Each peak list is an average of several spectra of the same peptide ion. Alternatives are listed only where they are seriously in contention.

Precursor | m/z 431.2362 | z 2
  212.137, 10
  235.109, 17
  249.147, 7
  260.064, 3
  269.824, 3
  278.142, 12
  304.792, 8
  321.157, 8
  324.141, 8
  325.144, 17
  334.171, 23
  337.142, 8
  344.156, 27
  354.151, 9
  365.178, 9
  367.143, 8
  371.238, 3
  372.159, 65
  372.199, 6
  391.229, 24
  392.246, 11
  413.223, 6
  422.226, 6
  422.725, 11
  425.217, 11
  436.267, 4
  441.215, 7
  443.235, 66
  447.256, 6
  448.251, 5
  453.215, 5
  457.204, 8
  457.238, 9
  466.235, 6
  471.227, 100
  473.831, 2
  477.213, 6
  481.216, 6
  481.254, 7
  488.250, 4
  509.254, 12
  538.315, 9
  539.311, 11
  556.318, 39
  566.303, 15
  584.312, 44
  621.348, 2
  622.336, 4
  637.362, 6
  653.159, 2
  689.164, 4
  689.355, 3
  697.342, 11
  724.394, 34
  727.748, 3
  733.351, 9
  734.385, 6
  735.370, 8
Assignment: HSFVLMK - 98%
Mods: none; Matched intensity: 60%; Backbone bonds with an ion: 5 of 6
Peaks accounted for:
  212.137, 10 <unknown>
  235.109, 17 <unknown>
  249.147, 7 <unknown>
  260.064, 3 <unknown>
  269.824, 3 <unknown>
  278.142, 12 <y2>
  304.792, 8 <unknown>
  321.157, 8 <unknown>
  324.141, 8 <unknown>
  325.144, 17 <unknown>
  334.171, 23 <int(SFV)>
  337.142, 8 <unknown>
  344.156, 27 <unknown>
  354.151, 9 <b3-H2O>
  365.178, 9 <unknown>
  367.143, 8 <unknown>
  371.238, 3 <unknown>
  372.159, 65 <b3>
  372.199, 6 <unknown>
  391.229, 24 <y3>
  392.246, 11 <unknown>
  413.223, 6 <unknown>
  422.226, 6 <precursor-H2O++>
  422.725, 11 <unknown>
  425.217, 11 <unknown>
  436.267, 4 <unknown>
  441.215, 7 <unknown>
  443.235, 66 <a4>
  447.256, 6 <int(SFVL)>
  448.251, 5 <unknown>
  453.215, 5 <b4-H2O>
  457.204, 8 <unknown>
  457.238, 9 <unknown>
  466.235, 6 <unknown>
  471.227, 100 <b4>
  473.831, 2 <unknown>
  477.213, 6 <unknown>
  481.216, 6 <unknown>
  481.254, 7 <unknown>
  488.250, 4 <unknown>
  509.254, 12 <unknown>
  538.315, 9 <unknown>
  539.311, 11 <unknown>
  556.318, 39 <a5>
  566.303, 15 <b5-H2O>
  584.312, 44 <b5>
  621.348, 2 <unknown>
  622.336, 4 <unknown>
  637.362, 6 <y5>
  653.159, 2 <unknown>
  689.164, 4 <unknown>
  689.355, 3 <unknown>
  697.342, 11 <b6-H2O>
  724.394, 34 <y6>
  727.748, 3 <unknown>
  733.351, 9 <unknown>
  734.385, 6 <unknown>
  735.370, 8 <unknown>

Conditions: The material is from Zea mays. Fragmented by CID.